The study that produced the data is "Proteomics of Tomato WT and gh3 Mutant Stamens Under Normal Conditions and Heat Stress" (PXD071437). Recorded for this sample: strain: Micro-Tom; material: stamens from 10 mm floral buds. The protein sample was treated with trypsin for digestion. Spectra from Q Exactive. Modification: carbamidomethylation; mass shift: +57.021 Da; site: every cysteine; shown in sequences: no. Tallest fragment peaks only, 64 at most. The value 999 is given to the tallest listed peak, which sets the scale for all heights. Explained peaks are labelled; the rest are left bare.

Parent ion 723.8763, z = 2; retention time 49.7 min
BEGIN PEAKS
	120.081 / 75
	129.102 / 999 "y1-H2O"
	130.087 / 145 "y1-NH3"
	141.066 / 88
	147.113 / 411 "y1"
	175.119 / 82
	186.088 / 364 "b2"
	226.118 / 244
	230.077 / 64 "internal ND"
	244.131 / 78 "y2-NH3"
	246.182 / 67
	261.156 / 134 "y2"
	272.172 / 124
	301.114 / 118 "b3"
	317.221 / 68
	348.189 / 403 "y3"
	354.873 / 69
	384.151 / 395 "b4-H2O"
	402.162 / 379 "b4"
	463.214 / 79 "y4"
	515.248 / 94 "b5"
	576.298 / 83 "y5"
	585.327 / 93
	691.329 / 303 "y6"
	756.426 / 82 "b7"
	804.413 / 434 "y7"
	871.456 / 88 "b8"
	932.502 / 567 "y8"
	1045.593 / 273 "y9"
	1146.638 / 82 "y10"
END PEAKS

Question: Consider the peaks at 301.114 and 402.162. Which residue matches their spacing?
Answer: The step is 101.048; threonine (T) has residue mass 101.048 and matches it.

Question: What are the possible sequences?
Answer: ANDTIKLDLDSNK (prob. 0.99)

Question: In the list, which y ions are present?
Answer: y1, y2, y3, y4, y5, y6, y7, y8, y9 and y10.

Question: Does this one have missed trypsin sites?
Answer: n = 1; after K6.

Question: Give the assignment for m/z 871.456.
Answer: m/z 871.456 is labelled b8, which refers to the first 8 residues (ANDTIKLD), charge 1+.

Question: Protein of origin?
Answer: 40S ribosomal protein S4 (A0A3Q7F1W7), residues 156 to 168 (shared; other genes: 1).